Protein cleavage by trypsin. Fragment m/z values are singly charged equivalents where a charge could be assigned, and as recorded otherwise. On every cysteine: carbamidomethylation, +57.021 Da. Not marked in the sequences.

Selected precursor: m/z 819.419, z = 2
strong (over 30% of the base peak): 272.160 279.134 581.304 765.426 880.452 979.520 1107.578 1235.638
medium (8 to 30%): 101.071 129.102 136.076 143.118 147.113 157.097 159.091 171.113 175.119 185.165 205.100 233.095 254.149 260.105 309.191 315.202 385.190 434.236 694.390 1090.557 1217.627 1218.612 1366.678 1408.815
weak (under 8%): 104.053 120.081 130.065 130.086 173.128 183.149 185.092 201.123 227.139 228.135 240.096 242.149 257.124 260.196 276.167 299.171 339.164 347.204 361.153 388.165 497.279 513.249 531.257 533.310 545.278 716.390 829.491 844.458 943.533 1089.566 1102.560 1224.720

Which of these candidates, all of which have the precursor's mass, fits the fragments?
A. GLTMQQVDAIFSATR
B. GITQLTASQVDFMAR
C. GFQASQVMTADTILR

A; GLTMQQVDAIFSATR. In terms of matched b and y ions, the counts are 15 for A, 4 for B and 2 for C.

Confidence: 0.99
Marked peaks: 101.071 = imm(Q) | 104.053 = imm(M) | 120.081 = imm(F) | 143.118 = a2 | 171.113 = b2 | 175.119 = y1 | 205.100 = int(TM-CO) | 228.135 = int(QV) | 233.095 = int(TM) | 254.149 = b3-H2O | 257.124 = int(QQ) | 260.105 = int(MQ) | 272.160 = b3 | 276.167 = y2 | 347.204 = y3 | 361.153 = int(TMQ) | 385.190 = b4-H2O | 388.165 = int(MQQ) | 434.236 = y4 | 513.249 = b5-H2O | 531.257 = b5 | 581.304 = y5 | 694.390 = y6 | 765.426 = y7 | 880.452 = y8 | 979.520 = y9 | 1089.566 = y10-H2O | 1090.557 = y10-NH3 | 1107.578 = y10 | 1217.627 = y11-H2O | 1218.612 = y11-NH3 | 1235.638 = y11 | 1366.678 = y12